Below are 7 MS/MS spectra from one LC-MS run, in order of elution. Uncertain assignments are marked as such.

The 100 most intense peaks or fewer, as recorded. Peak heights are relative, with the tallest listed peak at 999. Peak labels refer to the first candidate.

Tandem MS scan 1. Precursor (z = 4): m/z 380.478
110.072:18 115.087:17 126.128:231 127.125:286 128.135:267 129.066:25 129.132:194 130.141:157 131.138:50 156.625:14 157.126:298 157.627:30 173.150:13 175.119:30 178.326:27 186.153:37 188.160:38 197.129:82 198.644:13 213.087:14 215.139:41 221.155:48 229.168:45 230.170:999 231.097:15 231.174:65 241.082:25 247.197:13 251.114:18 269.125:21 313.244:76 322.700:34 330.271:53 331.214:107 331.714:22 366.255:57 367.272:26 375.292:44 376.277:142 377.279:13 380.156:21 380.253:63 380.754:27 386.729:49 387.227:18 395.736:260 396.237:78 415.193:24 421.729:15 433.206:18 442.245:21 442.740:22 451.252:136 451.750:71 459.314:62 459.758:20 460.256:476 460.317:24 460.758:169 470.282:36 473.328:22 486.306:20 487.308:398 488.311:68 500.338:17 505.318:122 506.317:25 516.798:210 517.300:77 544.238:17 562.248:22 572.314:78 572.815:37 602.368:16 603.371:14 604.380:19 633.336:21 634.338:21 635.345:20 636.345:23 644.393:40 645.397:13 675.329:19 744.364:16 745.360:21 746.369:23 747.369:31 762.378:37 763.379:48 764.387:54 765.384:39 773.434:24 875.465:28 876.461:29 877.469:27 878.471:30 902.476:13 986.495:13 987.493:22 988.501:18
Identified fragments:
  376.277 y1 +K(+229.16)
  505.318 y2 +E
  331.214 y3²⁺ +R
  395.736 y4²⁺ +E
  460.256 y5²⁺ +E
  516.798 y6²⁺ +I
  487.308 b2 +K(+229.16)E
  572.314 b7²⁺
  644.393 y3-NH3
  322.700 y3-NH3²⁺
  773.434 y4-NH3
  386.729 y4-H2O²⁺
  902.476 y5-NH3
  451.252 y5-H2O²⁺
  470.282 b2-NH3
  330.271 a1
  459.314 a2
  415.193 int EER
  544.238 int EERE
  230.170 whole tag
  126.128 reporter
  127.125 reporter
  128.135 reporter
  129.132 reporter
  130.141 reporter
  131.138 reporter
  231.174 whole tag+i
  331.714 y3²⁺+i
  377.279 y1+i
  387.227 y4-H2O²⁺+i
  396.237 y4²⁺+i
  451.750 y5-H2O²⁺+i
  460.317 a2+i
  460.758 y5²⁺+i
  488.311 b2+i
  506.317 y2+i
  517.300 y6²⁺+i
  572.815 b7²⁺+i
  645.397 y3-NH3+i
Candidates, best first:
1. K(+229.16)EIEEREK(+229.16) - 95%

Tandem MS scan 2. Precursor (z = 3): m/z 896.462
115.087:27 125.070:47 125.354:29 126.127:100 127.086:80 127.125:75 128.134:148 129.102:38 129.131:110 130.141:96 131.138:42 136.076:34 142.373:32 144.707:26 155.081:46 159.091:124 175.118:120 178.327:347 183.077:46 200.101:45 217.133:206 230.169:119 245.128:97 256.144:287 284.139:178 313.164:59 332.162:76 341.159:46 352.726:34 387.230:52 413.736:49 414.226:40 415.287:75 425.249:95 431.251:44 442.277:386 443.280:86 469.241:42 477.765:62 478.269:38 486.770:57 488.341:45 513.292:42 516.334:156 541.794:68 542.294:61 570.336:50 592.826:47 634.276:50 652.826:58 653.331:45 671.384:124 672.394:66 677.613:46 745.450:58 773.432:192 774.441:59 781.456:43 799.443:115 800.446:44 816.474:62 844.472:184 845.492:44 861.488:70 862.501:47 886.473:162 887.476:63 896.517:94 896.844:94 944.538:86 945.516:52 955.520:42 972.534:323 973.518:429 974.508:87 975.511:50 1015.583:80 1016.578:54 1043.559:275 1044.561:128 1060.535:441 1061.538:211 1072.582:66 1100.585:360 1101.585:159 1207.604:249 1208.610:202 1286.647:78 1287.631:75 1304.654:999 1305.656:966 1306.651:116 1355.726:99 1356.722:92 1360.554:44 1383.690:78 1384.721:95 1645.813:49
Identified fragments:
  175.118 y1 +R
  442.277 y4 +PAV
  570.336 y5 +Q
  671.384 y6 +T
  799.443 y7 +Q
  886.473 y8 +S
  973.518 y9 +S
  1060.535 y10 +S
  1207.604 y11 +F
  1304.654 y12 +P
  652.826 y12²⁺
  516.334 b3 +TGK(+229.16)
  773.432 b5 +QE
  844.472 b6 +A
  972.534 b7 +Q
  486.770 b7²⁺
  1043.559 b8 +A
  1100.585 b9 +G
  425.249 y4-NH3
  1286.647 y12-H2O
  1287.631 y12-NH3
  413.736 b6-H2O²⁺
  414.226 b6-NH3²⁺
  477.765 b7-H2O²⁺
  541.794 b9-H2O²⁺
  488.341 a3
  816.474 a6
  944.538 a7
  127.086 int GP-CO
  155.081 int GP
  200.101 int AQ
  217.133 int PF-CO
  245.128 int PF
  256.144 int PW-CO
  284.139 int PW
  332.162 int PFS
  341.159 int GPW
  415.287 int GK(+229.16)
  159.091 immonium W
  230.169 whole tag
  126.127 reporter
  127.125 reporter
  128.134 reporter
  129.131 reporter
  130.141 reporter
  131.138 reporter
  443.280 y4+i
  478.269 b7-H2O²⁺+i
  542.294 b9-H2O²⁺+i
  653.331 y12²⁺+i
  774.441 b5+i
  800.446 y7+i
  887.476 y8+i
  1044.561 b8+i
  1061.538 y10+i
  1101.585 b9+i
  1208.610 y11+i
  1305.656 y12+i
  1306.651 y12+2i
Candidates, best first:
1. TGK(+229.16)QEAQAGPWPFSSSQTQPAVR - 99%

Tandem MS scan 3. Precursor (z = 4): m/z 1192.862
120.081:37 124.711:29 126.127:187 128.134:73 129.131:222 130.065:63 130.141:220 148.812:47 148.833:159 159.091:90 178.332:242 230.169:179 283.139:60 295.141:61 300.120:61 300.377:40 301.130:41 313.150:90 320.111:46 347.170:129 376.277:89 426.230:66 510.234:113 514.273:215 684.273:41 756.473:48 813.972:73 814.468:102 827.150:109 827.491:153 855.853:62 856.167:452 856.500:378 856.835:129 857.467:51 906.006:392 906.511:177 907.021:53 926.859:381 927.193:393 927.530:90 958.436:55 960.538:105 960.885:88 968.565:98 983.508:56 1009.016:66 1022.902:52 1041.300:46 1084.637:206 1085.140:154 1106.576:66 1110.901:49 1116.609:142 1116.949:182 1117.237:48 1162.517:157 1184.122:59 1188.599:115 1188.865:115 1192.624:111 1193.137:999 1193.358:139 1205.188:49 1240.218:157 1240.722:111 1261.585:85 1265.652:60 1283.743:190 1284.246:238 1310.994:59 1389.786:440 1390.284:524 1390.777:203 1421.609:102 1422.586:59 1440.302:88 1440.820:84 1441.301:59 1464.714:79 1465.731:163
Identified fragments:
  376.277 y1 +K(+229.16)
  814.468 y4 +YFQ
  813.972 y10²⁺
  906.006 y12²⁺ +PS
  1084.637 y13²⁺ +K(+229.16)
  1240.218 y16²⁺ +PTI
  827.150 y16³⁺
  1283.743 y17²⁺ +S
  856.167 y17³⁺
  1389.786 y19²⁺ +PD
  926.859 y19³⁺
  1440.302 y20²⁺ +T
  960.538 y20³⁺
  1116.609 y24³⁺
  347.170 b3 +AFQ
  510.234 b4 +Y
  1162.517 b10
  1261.585 b11 +V
  1421.609 b12 +C(+57.02)
  958.436 b8-H2O
  1188.599 prec-NH3⁴⁺
  283.139 int PAN
  300.120 int PDS
  301.130 int NW
  120.081 immonium F
  159.091 immonium W
  230.169 whole tag
  126.127 reporter
  128.134 reporter
  129.131 reporter
  130.141 reporter
  827.491 y16³⁺+i
  856.500 y17³⁺+i
  856.835 y17³⁺+2i
  906.511 y12²⁺+i
  927.193 y19³⁺+i
  927.530 y19³⁺+2i
  1085.140 y13²⁺+i
  1116.949 y24³⁺+i
  1240.722 y16²⁺+i
  1284.246 y17²⁺+i
  1390.284 y19²⁺+i
  1390.777 y19²⁺+2i
Candidates, best first:
1. AFQYVETHGEVC(+57.02)PANWTPDSPTIK(+229.16)PSPAASK(+229.16)EYFQK(+229.16) - 90%

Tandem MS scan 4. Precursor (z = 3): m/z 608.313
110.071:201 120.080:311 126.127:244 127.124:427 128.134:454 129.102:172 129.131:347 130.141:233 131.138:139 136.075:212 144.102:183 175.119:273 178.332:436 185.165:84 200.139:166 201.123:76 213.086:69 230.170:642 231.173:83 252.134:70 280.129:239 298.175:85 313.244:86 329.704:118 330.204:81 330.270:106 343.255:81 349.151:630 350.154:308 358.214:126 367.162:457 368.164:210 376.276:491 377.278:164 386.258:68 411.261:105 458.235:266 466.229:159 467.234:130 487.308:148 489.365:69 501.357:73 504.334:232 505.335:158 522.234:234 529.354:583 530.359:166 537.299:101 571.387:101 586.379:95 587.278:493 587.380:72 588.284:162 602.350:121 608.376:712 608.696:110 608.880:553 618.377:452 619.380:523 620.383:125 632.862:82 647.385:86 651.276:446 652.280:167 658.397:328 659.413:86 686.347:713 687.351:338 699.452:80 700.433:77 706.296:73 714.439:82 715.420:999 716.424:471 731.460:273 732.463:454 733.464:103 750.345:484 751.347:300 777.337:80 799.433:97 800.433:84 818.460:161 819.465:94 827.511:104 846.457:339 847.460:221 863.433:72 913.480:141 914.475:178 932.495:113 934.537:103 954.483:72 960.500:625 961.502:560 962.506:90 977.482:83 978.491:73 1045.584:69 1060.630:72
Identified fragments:
  175.119 y1 +R
  522.234 y4 +AM(+15.99)E
  651.276 y5 +E
  750.345 y6 +V
  863.433 y7 +I
  977.482 y8 +N
  529.354 b2 +(+229.16)-VK(+72.02)
  658.397 b3 +E
  329.704 b3²⁺
  715.420 b4 +G
  358.214 b4²⁺
  846.457 b5 +M
  960.500 b6 +N
  537.299 b7²⁺ +I
  458.235 y4-CH4SO
  587.278 y5-CH4SO
  686.347 y6-CH4SO
  367.162 y6-NH3²⁺
  799.433 y7-CH4SO
  913.480 y8-CH4SO
  501.357 a2
  818.460 a5
  230.170 whole tag
  126.127 reporter
  127.124 reporter
  128.134 reporter
  129.131 reporter
  130.141 reporter
  131.138 reporter
  231.173 whole tag+i
  330.204 b3²⁺+i
  530.359 b2+i
  588.284 y5-CH4SO+i
  652.280 y5+i
  687.351 y6-CH4SO+i
  716.424 b4+i
  751.347 y6+i
  800.433 y7-CH4SO+i
  819.465 a5+i
  847.460 b5+i
  961.502 b6+i
  962.506 b6+2i
  978.491 y8+i
Candidates, best first:
1. (+229.16)-VK(+72.02)EGMNIVEAM(+15.99)ER - 75%

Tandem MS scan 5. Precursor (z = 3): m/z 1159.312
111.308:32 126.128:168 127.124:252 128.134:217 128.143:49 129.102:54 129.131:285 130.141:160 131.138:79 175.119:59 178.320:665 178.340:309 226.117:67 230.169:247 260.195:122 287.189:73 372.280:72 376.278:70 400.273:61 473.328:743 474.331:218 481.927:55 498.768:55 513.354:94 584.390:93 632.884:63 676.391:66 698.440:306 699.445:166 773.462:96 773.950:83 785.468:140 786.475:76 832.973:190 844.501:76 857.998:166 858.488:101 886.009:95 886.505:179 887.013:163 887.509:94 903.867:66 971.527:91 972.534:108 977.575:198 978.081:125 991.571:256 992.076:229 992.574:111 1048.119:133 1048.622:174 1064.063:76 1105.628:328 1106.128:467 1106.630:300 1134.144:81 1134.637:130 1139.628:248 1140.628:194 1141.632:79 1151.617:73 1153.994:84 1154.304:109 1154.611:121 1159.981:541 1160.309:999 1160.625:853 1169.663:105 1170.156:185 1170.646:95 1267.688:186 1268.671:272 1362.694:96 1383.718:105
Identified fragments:
  376.278 y1 +K(+229.16)
  473.328 y2 +P
  698.440 y4 +PQ
  785.468 y5 +S
  971.527 y7 +GE
  1139.628 y9 +PA
  1267.688 y11 +GA
  287.189 b1 +(+229.16)-G
  400.273 b2 +L
  513.354 b3 +L
  584.390 b4 +A
  632.884 b10²⁺
  676.391 b11²⁺ +S
  773.462 b13²⁺ +PP
  886.009 b16²⁺ +PAG
  372.280 a2
  226.117 int PAG
  230.169 whole tag
  126.128 reporter
  127.124 reporter
  128.134 reporter
  129.131 reporter
  130.141 reporter
  131.138 reporter
  474.331 y2+i
  699.445 y4+i
  786.475 y5+i
  886.505 b16²⁺+i
  887.013 b16²⁺+2i
  887.509 b16²⁺+3i
  972.534 y7+i
  1140.628 y9+i
  1141.632 y9+2i
Candidates, best first:
1. (+229.16)-GLLAQGLRPESPPPAGPLLN(+0.98)GAPAGESPQPK(+229.16) - 70%

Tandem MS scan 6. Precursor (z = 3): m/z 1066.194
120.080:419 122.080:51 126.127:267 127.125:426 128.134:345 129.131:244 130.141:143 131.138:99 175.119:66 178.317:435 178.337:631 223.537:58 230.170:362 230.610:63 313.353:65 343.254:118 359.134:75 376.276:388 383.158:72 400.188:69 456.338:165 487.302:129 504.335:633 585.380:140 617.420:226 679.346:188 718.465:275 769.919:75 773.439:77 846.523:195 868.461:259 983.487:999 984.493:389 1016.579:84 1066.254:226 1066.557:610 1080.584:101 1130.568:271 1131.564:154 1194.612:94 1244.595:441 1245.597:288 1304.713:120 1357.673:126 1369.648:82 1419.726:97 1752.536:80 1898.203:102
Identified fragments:
  376.276 y1 +K(+229.16)
  504.335 y2 +Q
  617.420 y3 +I
  718.465 y4 +T
  846.523 y5 +Q
  1080.584 y7 +SM(+15.99)
  343.254 b1 +(+229.16)-L
  456.338 b2 +L
  585.380 b3 +E
  868.461 b6 +D(-18.01)GE
  983.487 b7 +D
  1244.595 b9 +FN
  1357.673 b10 +L
  487.302 y2-NH3
  1419.726 y11-CH4SO
  120.080 immonium F
  230.170 whole tag
  126.127 reporter
  127.125 reporter
  128.134 reporter
  129.131 reporter
  130.141 reporter
  131.138 reporter
  984.493 b7+i
  1245.597 b9+i
Candidates, best first:
1. (+229.16)-LLED(-18.01)GEDFNLGDALDSSNSM(+15.99)QTIQK(+229.16) - 70%
2. (+229.16)-LLEDGE(-18.01)DFNLGDALDSSNSM(+15.99)QTIQK(+229.16) - 15%
The peaks do not settle the modification site.

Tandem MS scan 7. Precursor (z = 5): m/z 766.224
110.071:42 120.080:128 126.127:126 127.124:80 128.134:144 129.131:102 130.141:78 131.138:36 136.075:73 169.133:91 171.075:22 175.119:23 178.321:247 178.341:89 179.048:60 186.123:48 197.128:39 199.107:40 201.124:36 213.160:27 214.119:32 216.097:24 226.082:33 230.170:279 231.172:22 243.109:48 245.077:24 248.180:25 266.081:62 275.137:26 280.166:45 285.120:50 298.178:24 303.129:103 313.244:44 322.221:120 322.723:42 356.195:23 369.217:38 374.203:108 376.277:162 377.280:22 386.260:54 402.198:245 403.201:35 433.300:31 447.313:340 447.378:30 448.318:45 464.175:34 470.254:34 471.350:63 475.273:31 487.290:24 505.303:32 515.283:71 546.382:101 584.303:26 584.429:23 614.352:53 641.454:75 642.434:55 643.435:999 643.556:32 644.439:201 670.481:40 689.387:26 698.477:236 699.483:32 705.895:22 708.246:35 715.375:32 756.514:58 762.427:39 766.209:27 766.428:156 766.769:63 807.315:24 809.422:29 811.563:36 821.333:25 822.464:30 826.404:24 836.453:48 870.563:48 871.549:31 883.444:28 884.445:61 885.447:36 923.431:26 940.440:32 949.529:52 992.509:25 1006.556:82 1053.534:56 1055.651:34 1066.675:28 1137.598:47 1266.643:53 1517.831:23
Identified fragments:
  376.277 y1 +K(+229.16)
  447.313 y2 +A
  546.382 y3 +V
  643.435 y4 +P
  322.221 y4²⁺
  756.514 y5 +L
  870.563 y6 +N
  303.129 b3 +STN
  402.198 b4 +V
  515.283 b5 +I
  614.352 b6 +V
  171.075 b2-H2O
  285.120 b3-H2O
  275.137 a3
  374.203 a4
  487.290 a5
  169.133 int PV-CO
  186.123 int NV-CO
  197.128 int PV
  199.107 int PT
  201.124 int TV
  213.160 int VI
  214.119 int NV
  216.097 int TN
  243.109 int QN
  245.077 int DE
  280.166 int PTV-H2O
  298.178 int PTV
  356.195 int QNL
  471.350 int LK(+229.16)
  584.303 int PTVASQ
  641.454 int GLLK(+229.16)
  120.080 immonium F
  230.170 whole tag
  126.127 reporter
  127.124 reporter
  128.134 reporter
  129.131 reporter
  130.141 reporter
  131.138 reporter
  231.172 whole tag+i
  322.723 y4²⁺+i
  377.280 y1+i
  403.201 b4+i
  448.318 y2+i
  644.439 y4+i
Candidates, best first:
1. STNVIVDSGGFDELGGLLK(+229.16)PTVASQNQNLPVAK(+229.16) - 90%

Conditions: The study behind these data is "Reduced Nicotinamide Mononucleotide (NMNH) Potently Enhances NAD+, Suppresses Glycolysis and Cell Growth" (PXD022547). organism=Homo sapiens. Sample details: material: cultured cells. Proteins were digested with trypsin. Mass spectrometer: Orbitrap Fusion Lumos. Fragmentation method: HCD.